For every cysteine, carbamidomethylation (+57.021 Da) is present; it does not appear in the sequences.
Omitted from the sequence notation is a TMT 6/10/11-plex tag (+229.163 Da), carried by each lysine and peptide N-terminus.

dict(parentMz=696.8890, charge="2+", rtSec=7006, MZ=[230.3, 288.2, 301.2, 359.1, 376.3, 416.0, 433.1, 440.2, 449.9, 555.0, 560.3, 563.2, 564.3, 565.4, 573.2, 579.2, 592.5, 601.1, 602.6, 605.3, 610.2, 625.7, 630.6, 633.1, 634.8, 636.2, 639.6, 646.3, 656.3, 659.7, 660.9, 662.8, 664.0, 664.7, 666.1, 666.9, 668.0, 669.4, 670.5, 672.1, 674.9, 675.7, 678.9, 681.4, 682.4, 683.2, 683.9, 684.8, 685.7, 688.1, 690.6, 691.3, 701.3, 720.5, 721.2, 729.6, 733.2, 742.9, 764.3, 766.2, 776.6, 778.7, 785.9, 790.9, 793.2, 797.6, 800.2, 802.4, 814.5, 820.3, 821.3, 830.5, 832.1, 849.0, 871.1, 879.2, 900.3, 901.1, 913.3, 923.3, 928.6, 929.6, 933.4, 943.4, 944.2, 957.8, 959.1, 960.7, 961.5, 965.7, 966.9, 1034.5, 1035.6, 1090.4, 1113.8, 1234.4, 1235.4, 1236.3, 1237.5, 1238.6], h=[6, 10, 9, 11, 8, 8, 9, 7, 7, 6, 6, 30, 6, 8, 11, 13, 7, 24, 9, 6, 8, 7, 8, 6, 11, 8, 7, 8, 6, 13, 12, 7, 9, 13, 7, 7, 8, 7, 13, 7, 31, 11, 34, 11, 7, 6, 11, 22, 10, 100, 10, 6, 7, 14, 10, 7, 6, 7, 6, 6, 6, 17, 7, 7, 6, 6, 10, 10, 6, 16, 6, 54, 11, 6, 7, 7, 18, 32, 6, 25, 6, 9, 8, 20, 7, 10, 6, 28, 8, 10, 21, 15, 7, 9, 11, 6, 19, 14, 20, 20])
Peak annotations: 563.2 [y4+], 820.3 [y6+ +QE], 933.4 [y7+ +L], 1034.5 [y8+ +T], 359.1 [b1+ +E], 573.2 [b3+ +TL], 701.3 [b4+ +Q], 830.5 [b5+ +E], 943.4 [b6+ +I], 433.1 [y3-NH3+], 802.4 [a5+ or y6-H2O+], 688.1 [precursor-H2O++], 564.3 [y4+ 13C], 821.3 [y6+ 13C], 944.2 [b6+ 13C], 1035.6 [y8+ 13C]
What it could be:
1) ETLQEIFQR (0.99)
Chemical formula: C59[13C]4H102N15[15N]O19; Theoretical neutral mass: 1391.7612 Da; Matched intensity: 26%; Bond coverage: 6 of 8; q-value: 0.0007; Protein: Josephin-1 (Josd1, Q9DBJ6); Species: Mus musculus; Neutral mass: 1391.763 Da; Order not shown by the fragments: F7-R9

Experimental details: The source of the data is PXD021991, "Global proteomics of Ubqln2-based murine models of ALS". The study covers Homo sapiens and Mus musculus. Experimental condition: material: hippocampus; tmt channels: Ubqln2 knockout and wild type littermates mixed; method: TMT10-plex SPS-MS3, Orbitrap Fusion; fraction: 8. Peptides were produced with trypsin as the protease. Fragmentation used: CID. Fragment tolerance: 0.5 m/z.